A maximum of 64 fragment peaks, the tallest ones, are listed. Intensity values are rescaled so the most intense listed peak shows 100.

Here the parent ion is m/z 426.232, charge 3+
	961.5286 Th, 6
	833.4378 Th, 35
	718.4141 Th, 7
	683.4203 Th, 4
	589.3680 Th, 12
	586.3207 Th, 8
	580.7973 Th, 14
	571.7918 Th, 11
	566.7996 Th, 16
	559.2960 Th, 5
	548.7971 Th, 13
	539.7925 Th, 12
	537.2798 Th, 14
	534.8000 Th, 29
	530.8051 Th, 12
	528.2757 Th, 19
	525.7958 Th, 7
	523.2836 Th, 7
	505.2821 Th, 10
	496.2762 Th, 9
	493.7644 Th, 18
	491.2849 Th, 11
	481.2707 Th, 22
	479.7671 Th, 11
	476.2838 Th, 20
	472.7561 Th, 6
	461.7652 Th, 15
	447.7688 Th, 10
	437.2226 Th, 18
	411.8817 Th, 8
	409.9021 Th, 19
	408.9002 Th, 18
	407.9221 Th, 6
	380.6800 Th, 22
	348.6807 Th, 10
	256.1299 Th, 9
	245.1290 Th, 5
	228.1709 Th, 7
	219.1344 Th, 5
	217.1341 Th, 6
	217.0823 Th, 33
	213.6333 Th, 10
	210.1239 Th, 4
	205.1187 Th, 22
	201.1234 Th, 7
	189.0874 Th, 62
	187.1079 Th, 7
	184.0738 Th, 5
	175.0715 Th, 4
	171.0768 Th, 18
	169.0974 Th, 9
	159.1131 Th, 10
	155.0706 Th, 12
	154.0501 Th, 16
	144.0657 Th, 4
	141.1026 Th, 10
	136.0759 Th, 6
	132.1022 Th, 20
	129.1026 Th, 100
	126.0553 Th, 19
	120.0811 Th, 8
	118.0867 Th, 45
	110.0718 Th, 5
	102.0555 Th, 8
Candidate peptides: {"SEVKDEIRTSL": "99%"}
Modified residues: none
Formula: C53H93N15O21
Theoretical neutral mass: 1275.6670 Da
Intensity explained: 28%
Backbone bonds with an ion: 8 of 10
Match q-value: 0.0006
Source protein: Centriolin (CNTRL, Q7Z7A1)
Protein positions: 2162-2172
Measured neutral mass: 1275.674 Da
Fragment annotation:
	961.5286 Th, 6 "y8"
	833.4378 Th, 35 "y7"
	718.4141 Th, 7 "y6"
	683.4203 Th, 4 "unassigned"
	589.3680 Th, 12 "y5"
	586.3207 Th, 8 "y10-H2O^2+"
	580.7973 Th, 14 "unassigned"
	571.7918 Th, 11 "unassigned"
	566.7996 Th, 16 "unassigned"
	559.2960 Th, 5 "unassigned"
	548.7971 Th, 13 "unassigned"
	539.7925 Th, 12 "unassigned"
	537.2798 Th, 14 "unassigned"
	534.8000 Th, 29 "unassigned"
	530.8051 Th, 12 "y9^2+"
	528.2757 Th, 19 "unassigned"
	525.7958 Th, 7 "unassigned"
	523.2836 Th, 7 "unassigned"
	505.2821 Th, 10 "unassigned"
	496.2762 Th, 9 "unassigned"
	493.7644 Th, 18 "unassigned"
	491.2849 Th, 11 "unassigned"
	481.2707 Th, 22 "y8^2+"
	479.7671 Th, 11 "unassigned"
	476.2838 Th, 20 "y4"
	472.7561 Th, 6 "y8-NH3^2+"
	461.7652 Th, 15 "unassigned"
	447.7688 Th, 10 "unassigned"
	437.2226 Th, 18 "unassigned"
	411.8817 Th, 8 "unassigned"
	409.9021 Th, 19 "unassigned"
	408.9002 Th, 18 "unassigned"
	407.9221 Th, 6 "unassigned"
	380.6800 Th, 22 "unassigned"
	348.6807 Th, 10 "unassigned"
	256.1299 Th, 9 "unassigned"
	245.1290 Th, 5 "unassigned"
	228.1709 Th, 7 "unassigned"
	219.1344 Th, 5 "y2"
	217.1341 Th, 6 "unassigned"
	217.0823 Th, 33 "b2"
	213.6333 Th, 10 "unassigned"
	210.1239 Th, 4 "unassigned"
	205.1187 Th, 22 "unassigned"
	201.1234 Th, 7 "y2-H2O"
	189.0874 Th, 62 "a2"
	187.1079 Th, 7 "unassigned"
	184.0738 Th, 5 "unassigned"
	175.0715 Th, 4 "unassigned"
	171.0768 Th, 18 "unassigned"
	169.0974 Th, 9 "unassigned"
	159.1131 Th, 10 "unassigned"
	155.0706 Th, 12 "unassigned"
	154.0501 Th, 16 "unassigned"
	144.0657 Th, 4 "unassigned"
	141.1026 Th, 10 "unassigned"
	136.0759 Th, 6 "unassigned"
	132.1022 Th, 20 "y1"
	129.1026 Th, 100 "unassigned"
	126.0553 Th, 19 "unassigned"
	120.0811 Th, 8 "unassigned"
	118.0867 Th, 45 "unassigned"
	110.0718 Th, 5 "unassigned"
	102.0555 Th, 8 "Imm-E"

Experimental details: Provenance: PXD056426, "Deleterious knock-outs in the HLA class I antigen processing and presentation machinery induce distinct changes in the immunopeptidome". Sample species: Homo sapiens. Sample details: strain: HAP1; material: cultured cells; extract: HLA class I immunopeptides (W6/32 immunoprecipitation). No protease was added before measurement. The peptide ions were fragmented by HCD; the mass spectrometer was Q Exactive HF.